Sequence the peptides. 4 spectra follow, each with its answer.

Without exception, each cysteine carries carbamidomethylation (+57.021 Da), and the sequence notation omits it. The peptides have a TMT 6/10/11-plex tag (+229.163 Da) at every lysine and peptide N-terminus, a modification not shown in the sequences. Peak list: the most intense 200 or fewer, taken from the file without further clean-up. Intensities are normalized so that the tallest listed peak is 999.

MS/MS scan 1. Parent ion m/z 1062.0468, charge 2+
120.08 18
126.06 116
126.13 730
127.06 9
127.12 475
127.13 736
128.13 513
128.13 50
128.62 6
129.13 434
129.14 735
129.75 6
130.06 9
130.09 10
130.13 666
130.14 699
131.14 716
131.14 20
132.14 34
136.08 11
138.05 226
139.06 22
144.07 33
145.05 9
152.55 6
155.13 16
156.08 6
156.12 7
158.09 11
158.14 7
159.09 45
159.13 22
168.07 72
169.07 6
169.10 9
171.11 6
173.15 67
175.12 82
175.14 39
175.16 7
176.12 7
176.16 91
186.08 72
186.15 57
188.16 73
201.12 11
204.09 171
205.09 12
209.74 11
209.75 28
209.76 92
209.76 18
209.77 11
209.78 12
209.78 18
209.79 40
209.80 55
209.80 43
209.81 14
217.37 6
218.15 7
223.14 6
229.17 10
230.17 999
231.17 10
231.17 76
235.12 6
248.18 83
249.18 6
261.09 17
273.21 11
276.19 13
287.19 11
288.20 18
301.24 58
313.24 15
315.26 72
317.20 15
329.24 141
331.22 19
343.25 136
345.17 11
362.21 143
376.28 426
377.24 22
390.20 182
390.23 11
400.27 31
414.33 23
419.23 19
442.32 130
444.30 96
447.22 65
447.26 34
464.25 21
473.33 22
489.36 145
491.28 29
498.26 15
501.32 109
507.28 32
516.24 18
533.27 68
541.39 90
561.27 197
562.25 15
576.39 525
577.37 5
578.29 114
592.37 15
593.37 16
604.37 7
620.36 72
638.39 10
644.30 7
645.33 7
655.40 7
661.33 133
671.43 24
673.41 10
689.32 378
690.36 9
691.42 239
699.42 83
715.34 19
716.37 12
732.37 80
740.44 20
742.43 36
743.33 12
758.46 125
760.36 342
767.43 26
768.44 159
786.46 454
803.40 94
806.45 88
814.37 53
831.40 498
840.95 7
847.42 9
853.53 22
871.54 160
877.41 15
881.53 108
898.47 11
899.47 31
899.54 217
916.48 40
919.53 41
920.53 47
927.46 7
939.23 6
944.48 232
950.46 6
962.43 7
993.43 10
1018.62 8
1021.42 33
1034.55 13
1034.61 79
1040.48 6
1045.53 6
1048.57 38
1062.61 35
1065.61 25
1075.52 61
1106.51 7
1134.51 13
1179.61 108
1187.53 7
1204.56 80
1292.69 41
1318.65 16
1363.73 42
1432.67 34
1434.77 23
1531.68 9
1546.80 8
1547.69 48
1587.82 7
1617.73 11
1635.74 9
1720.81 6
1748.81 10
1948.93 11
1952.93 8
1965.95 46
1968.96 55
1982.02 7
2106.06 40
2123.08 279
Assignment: CGNQAALMELDDSLK (0.95)
Ion assignments: 126.13 [reporter ion]; 127.12 [reporter ion]; 127.13 [reporter ion]; 128.13 [reporter ion]; 128.13 [reporter ion]; 129.13 [reporter ion]; 129.14 [reporter ion]; 130.13 [reporter ion]; 130.14 [reporter ion]; 131.14 [reporter ion]; 131.14 [reporter ion]; 132.14 [reporter ion iso1]; 230.17 [whole tag]; 231.17 [whole tag iso1]; 362.21 [a1]; 376.28 [y1]; 390.20 [b1]; 419.23 [a2]; 447.22 [b2]; 489.36 [y2]; 533.27 [a3]; 561.27 [b3]; 576.39 [y3]; 661.33 [a4]; 673.41 [y4-H2O]; 689.32 [b4]; 691.42 [y4]; 732.37 [a5]; 743.33 [b5-NH3]; 760.36 [b5]; 803.40 [a6]; 806.45 [y5]; 814.37 [b6-NH3]; 831.40 [b6]; 916.48 [a7]; 919.53 [y6]; 920.53 [y6 iso1]; 927.46 [b7-NH3]; 944.48 [b7]; 1048.57 [y7]; 1075.52 [b8]; 1179.61 [y8]; 1187.53 [b9-NH3]; 1204.56 [b9]; 1292.69 [y9]; 1363.73 [y10]; 1432.67 [b11]; 1434.77 [y11]; 1547.69 [b12]; 2123.08 [p]

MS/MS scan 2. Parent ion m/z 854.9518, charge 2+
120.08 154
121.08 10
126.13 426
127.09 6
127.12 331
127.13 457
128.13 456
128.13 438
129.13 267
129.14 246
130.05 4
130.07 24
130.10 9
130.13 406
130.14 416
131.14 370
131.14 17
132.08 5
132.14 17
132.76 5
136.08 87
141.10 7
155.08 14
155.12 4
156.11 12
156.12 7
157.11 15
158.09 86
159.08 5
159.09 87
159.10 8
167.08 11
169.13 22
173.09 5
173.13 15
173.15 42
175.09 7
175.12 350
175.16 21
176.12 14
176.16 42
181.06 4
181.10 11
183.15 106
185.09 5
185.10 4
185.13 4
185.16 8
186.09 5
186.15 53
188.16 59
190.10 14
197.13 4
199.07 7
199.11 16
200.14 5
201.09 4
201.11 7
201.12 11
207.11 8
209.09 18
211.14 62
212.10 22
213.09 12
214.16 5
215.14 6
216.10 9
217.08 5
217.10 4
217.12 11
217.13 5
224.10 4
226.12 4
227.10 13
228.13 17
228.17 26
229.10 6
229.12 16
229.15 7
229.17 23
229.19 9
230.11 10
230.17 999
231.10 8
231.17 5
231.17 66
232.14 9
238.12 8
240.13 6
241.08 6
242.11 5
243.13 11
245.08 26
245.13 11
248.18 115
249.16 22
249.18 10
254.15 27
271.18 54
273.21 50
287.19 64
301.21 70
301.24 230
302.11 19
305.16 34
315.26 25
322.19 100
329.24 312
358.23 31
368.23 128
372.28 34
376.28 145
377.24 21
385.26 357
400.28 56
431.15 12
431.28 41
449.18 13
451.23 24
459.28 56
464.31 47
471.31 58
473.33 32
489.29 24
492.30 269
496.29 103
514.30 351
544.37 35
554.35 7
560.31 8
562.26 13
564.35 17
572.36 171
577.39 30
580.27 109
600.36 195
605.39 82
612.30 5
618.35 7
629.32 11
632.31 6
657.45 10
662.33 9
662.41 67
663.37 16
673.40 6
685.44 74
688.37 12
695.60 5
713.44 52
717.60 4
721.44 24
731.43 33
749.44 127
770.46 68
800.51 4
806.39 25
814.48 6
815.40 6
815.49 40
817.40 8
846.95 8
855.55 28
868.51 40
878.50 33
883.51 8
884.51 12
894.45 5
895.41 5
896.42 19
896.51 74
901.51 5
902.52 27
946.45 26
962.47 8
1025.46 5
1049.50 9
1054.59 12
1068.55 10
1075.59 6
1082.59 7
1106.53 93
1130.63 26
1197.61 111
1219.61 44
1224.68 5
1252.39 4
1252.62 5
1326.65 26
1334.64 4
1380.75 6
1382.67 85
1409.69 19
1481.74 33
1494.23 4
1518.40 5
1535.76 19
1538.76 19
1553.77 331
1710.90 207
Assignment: AGTLIESIDEEFR (0.99)
Ion assignments: 120.08 [F immonium]; 121.08 [F immonium iso1]; 126.13 [reporter ion]; 127.12 [reporter ion]; 127.13 [reporter ion]; 128.13 [reporter ion]; 128.13 [reporter ion]; 129.13 [reporter ion]; 129.14 [reporter ion]; 130.13 [reporter ion]; 130.14 [reporter ion]; 131.14 [reporter ion]; 131.14 [reporter ion]; 132.14 [reporter ion iso1]; 157.11 [y1-H2O]; 158.09 [y1-NH3]; 159.10 [y1-NH3 iso1]; 175.12 [y1]; 176.12 [y1 iso1]; 230.17 [whole tag]; 231.17 [whole tag iso1]; 273.21 [a1]; 301.21 [b1]; 305.16 [y2-NH3]; 322.19 [y2]; 358.23 [b2]; 431.28 [a3]; 451.23 [y3]; 459.28 [b3]; 544.37 [a4]; 554.35 [b4-H2O]; 562.26 [y4-H2O]; 572.36 [b4]; 580.27 [y4]; 657.45 [a5]; 685.44 [b5]; 814.48 [b6]; 883.51 [b7-H2O]; 895.41 [y7]; 901.51 [b7]; 1334.64 [y11-NH3]

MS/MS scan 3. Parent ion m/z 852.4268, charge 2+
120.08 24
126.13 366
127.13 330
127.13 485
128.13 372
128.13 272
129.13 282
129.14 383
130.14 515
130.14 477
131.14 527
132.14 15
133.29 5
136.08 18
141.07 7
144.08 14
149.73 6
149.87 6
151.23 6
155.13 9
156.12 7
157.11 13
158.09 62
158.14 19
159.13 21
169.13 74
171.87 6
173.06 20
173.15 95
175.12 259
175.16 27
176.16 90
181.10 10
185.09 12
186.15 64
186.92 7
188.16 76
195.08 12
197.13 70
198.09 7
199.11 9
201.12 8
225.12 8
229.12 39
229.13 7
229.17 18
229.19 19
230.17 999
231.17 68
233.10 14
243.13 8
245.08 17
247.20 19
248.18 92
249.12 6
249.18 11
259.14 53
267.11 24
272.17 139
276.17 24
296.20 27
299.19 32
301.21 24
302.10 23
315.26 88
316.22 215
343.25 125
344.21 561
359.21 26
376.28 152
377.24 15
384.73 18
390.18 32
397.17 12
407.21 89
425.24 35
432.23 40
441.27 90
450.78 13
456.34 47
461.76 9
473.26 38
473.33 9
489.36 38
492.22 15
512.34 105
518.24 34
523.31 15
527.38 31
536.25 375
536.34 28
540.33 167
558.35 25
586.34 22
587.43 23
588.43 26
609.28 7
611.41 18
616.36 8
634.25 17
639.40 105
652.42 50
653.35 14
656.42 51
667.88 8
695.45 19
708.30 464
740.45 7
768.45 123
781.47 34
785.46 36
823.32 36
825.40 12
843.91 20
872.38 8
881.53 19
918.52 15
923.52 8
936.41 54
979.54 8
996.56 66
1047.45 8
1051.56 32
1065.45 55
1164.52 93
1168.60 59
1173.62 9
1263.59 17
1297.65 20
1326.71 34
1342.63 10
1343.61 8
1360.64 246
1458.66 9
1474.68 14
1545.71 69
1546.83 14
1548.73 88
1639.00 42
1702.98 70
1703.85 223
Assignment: NPVVELDGDEMTR (0.99)
Ion assignments: 126.13 [reporter ion]; 127.13 [reporter ion]; 127.13 [reporter ion]; 128.13 [reporter ion]; 128.13 [reporter ion]; 129.13 [reporter ion]; 129.14 [reporter ion]; 130.14 [reporter ion]; 130.14 [reporter ion]; 131.14 [reporter ion]; 132.14 [reporter ion iso1]; 157.11 [y1-H2O]; 158.09 [y1-NH3]; 169.13 [int. PV-CO]; 173.06 [int. DG]; 175.12 [y1]; 197.13 [int. PV]; 201.12 [int. VE-CO]; 225.12 [int. EL-H2O]; 229.12 [int. VE]; 230.17 [whole tag]; 231.17 [whole tag iso1]; 233.10 [int. MT]; 243.13 [int. EL]; 245.08 [int. DE]; 259.14 [y2-NH3]; 276.17 [y2]; 296.20 [int. PVV]; 302.10 [int. GDE]; 316.22 [a1]; 344.21 [b1]; 390.18 [y3-NH3]; 407.21 [y3]; 425.24 [int. PVVE]; 441.27 [b2]; 512.34 [a3]; 518.24 [y4-H2O]; 523.31 [b3-NH3]; 536.25 [y4]; 540.33 [b3]; 611.41 [a4]; 634.25 [y5-NH3]; 639.40 [b4]; 653.35 [int. PVVELD]; 708.30 [y6]; 740.45 [a5]; 768.45 [b5]; 823.32 [y7]; 843.91 [p-NH3++]; 881.53 [b6]; 936.41 [y8]; 979.54 [b7-NH3]; 996.56 [b7]; 1047.45 [y9-H2O]; 1065.45 [y9]; 1164.52 [y10]; 1168.60 [b9]; 1263.59 [y11]; 1297.65 [b10]; 1342.63 [y12-H2O]; 1343.61 [y12-NH3]; 1360.64 [y12]; 1703.85 [p]

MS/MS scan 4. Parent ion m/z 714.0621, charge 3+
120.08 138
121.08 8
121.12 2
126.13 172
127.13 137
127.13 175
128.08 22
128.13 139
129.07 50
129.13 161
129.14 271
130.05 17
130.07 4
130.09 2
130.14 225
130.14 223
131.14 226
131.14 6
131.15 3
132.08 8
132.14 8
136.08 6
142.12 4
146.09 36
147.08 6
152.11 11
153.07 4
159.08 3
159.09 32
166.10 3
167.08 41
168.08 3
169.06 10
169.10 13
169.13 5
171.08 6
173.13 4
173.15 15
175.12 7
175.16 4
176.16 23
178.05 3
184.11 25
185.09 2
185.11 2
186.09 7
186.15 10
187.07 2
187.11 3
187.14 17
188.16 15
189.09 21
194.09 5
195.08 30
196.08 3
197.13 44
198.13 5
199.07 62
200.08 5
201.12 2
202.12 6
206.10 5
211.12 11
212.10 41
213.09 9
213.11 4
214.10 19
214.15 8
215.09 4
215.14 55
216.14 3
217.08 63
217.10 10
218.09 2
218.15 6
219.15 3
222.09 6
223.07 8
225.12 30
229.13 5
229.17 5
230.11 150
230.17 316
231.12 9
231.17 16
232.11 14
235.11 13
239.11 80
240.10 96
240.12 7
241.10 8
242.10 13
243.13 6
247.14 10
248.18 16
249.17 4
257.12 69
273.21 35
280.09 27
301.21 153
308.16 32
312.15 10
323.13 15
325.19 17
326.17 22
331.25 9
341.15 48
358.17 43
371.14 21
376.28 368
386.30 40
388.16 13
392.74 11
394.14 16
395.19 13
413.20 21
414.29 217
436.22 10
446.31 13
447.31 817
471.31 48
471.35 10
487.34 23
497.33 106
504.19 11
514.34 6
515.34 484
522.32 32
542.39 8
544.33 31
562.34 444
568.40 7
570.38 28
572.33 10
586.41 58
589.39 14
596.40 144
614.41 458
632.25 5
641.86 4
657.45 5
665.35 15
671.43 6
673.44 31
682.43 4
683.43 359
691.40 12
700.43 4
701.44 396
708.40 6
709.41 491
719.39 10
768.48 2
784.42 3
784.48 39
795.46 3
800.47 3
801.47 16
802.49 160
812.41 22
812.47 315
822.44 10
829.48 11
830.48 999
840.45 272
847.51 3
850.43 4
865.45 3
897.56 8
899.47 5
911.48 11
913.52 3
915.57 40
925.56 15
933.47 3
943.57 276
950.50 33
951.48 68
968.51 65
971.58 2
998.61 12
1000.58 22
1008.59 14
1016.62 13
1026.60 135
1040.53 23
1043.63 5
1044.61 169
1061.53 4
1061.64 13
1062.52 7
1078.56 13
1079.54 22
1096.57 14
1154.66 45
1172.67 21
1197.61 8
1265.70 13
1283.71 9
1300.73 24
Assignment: ALTVSELTQQMFDAK (0.99)
Ion assignments: 120.08 [F immonium]; 121.08 [F immonium iso1]; 126.13 [reporter ion]; 127.13 [reporter ion]; 127.13 [reporter ion]; 128.13 [reporter ion]; 129.13 [reporter ion]; 129.14 [reporter ion]; 130.14 [reporter ion]; 130.14 [reporter ion]; 131.14 [reporter ion]; 131.14 [reporter ion]; 131.15 [reporter ion]; 159.08 [int. DA-CO]; 169.10 [int. VS-H2O]; 173.13 [int. TV-CO]; 187.07 [int. DA]; 187.11 [int. VS]; 187.14 [int. LT-CO]; 189.09 [int. SE-CO]; 197.13 [int. LT-H2O]; 198.13 [int. LT-H2O iso1]; 199.07 [int. SE-H2O]; 200.08 [int. SE-H2O iso1]; 201.12 [int. TV]; 202.12 [int. TQ-CO]; 212.10 [int. TQ-H2O]; 213.11 [int. TQ-H2O iso1]; 215.14 [int. LT]; 216.14 [int. LT iso1]; 217.08 [int. SE]; 218.09 [int. SE iso1]; 225.12 [int. EL-H2O]; 229.13 [int. QQ-CO]; 230.11 [int. TQ]; 230.17 [whole tag]; 231.12 [int. TQ iso1]; 231.17 [whole tag iso1]; 243.13 [int. EL]; 257.12 [int. QQ]; 273.21 [a1]; 301.21 [b1]; 358.17 [int. TQQ]; 376.28 [y1]; 386.30 [a2]; 388.16 [int. QQM]; 394.14 [int. MFD]; 414.29 [b2]; 447.31 [y2]; 487.34 [a3]; 497.33 [b3-H2O]; 515.34 [b3]; 544.33 [y3-H2O]; 562.34 [y3]; 586.41 [a4]; 596.40 [b4-H2O]; 614.41 [b4]; 673.44 [a5]; 683.43 [b5-H2O]; 691.40 [y4-H2O]; 701.44 [b5]; 709.41 [y4]; 802.49 [a6]; 812.47 [b6-H2O]; 822.44 [y5-H2O]; 830.48 [b6]; 840.45 [y5]; 911.48 [y14-H2O++]; 915.57 [a7]; 925.56 [b7-H2O]; 943.57 [b7]; 950.50 [y6-H2O]; 951.48 [y6-NH3]; 968.51 [y6]; 1016.62 [a8]; 1026.60 [b8-H2O]; 1044.61 [b8]; 1078.56 [y7-H2O]; 1079.54 [y7-NH3]; 1096.57 [y7]; 1154.66 [b9-H2O]; 1172.67 [b9]; 1197.61 [y8]; 1283.71 [b10-NH3]; 1300.73 [b10]

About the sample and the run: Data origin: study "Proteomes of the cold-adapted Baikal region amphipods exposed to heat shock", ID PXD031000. Protease: trypsin. MS/MS acquired on Q Exactive. The software merged each recognised isotope cluster into one peak at charge 1.